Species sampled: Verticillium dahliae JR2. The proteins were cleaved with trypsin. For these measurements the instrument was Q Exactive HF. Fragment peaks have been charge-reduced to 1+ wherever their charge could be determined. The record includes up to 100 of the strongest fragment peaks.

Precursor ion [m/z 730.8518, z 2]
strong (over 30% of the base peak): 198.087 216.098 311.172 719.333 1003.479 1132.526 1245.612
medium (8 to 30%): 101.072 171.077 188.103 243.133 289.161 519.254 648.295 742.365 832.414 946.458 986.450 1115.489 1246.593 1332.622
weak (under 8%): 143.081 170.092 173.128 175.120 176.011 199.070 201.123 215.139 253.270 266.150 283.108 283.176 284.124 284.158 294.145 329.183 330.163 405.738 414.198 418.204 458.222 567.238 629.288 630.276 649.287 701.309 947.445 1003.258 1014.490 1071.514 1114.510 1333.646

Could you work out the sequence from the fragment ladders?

At charge 2+, a precursor m/z of 730.8518 gives a neutral mass of 1459.689 Da.

y ions in order from the C-terminus, measured from water plus a proton (19.018):
y1 175.120: +156.102 = R
y2 289.161: +114.041 = N
y3 418.204: +129.043 = E
y4 519.254: +101.050 = T
y5 648.295: +129.041 = E
y6 719.333: +71.038 = A
y7 832.414: +113.081 = L/I
y8 946.458: +114.044 = N
y9 1003.479: +57.021 = G
y10 1132.526: +129.047 = E
y11 1245.612: +113.086 = L/I
Taking the last y ion from MH+ leaves 215.08 = perhaps N + T, or Q + S (order unknown)

The b ladder begins at 1.007 (a proton) and is read from the N-terminus:
b2 216.098: +215.091 = perhaps N + T, or Q + S (order unknown)
b3 329.183: +113.085 = L/I
b4 458.222: +129.039 = E
b6 629.288: +171.066 = perhaps G + N (order unknown)
b7 742.365: +113.077 = L/I

What the steps support is <gap 215.091>LEGNLAETENR; they leave the rest open. Read L as L or I.

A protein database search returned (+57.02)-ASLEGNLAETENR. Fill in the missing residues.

- (+57.02)-AS: calculated 215.091, observed 215.091
Whole peptide: calculated 1459.690 Da, measured 1459.689.

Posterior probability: 0.90
Peak labels: 1003.479: y9 | 1132.526: y10 | 719.333: y6 | 198.087: b2-18 | 1245.612: y11 | 216.098: b2 | 311.172: b3-18 | 101.072: a1 | 648.295: y5 | 832.414: y7 | 519.254: y4 | 946.458: y8 | 1115.489: y10-17 | 243.133: LE internal | 742.365: b7 | 188.103: a2 | 289.161: y2 | 1332.622: y12 | 986.450: y9-17 | 173.128: SL-28 internal | 1114.510: y10-18 | 629.288: b6 | 175.120: y1 | 329.183: b3 | 201.123: SL internal | 418.204: y3 | 458.222: b4 | 215.139: LE-28 internal | 701.309: y6-18 | 330.163: SLE internal | 630.276: y5-18 | 414.198: LEGN internal